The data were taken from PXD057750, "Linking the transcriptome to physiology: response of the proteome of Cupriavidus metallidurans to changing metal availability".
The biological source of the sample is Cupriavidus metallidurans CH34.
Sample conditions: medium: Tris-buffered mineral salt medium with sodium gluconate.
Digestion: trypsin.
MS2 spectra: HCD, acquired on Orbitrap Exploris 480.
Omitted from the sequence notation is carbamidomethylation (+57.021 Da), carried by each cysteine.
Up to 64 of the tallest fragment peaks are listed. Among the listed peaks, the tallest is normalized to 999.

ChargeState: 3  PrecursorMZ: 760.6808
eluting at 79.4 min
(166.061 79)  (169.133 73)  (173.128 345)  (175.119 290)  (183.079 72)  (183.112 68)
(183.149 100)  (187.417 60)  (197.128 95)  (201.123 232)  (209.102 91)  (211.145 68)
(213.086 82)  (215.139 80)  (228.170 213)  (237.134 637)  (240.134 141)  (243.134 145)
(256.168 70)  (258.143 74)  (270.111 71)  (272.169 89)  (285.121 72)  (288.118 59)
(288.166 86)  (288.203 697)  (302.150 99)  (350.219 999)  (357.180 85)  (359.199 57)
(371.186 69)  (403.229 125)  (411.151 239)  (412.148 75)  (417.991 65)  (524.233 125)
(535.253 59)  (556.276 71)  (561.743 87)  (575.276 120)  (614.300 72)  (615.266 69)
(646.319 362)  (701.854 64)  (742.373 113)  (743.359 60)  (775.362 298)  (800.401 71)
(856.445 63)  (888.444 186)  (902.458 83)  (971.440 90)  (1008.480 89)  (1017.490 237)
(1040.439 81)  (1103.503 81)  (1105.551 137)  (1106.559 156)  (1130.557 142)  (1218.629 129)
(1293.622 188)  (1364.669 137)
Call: VTGMM[+15.9949]DQHAYLEIEAGDDIR
Estimated confidence: 70%
Lower-ranked matches: VTGM[+15.9949]MDQHAYLEIEAGDDIR 30%
Source protein: Enzyme (Rmet_4770, Q1LDZ4)
Position in protein: 365-384
Observed mass: 2279.021 Da
What each peak is, taking the likeliest candidate: 175.119 = y1; 288.203 = y2; 403.229 = y3; 575.276 = y5; 646.319 = y6; 775.362 = y7; 888.444 = y8; 1017.490 = y9; 1130.557 = y10; 1293.622 = y11; 1364.669 = y12; 1040.439 = y18^2; 201.123 = b2; 258.143 = b3; 742.373 = y13-H2O^2; 183.112 = b2-H2O; 240.134 = b3-H2O; 173.128 = a2; 209.102 = internal HA; 215.139 = internal LE-CO; 243.134 = internal LE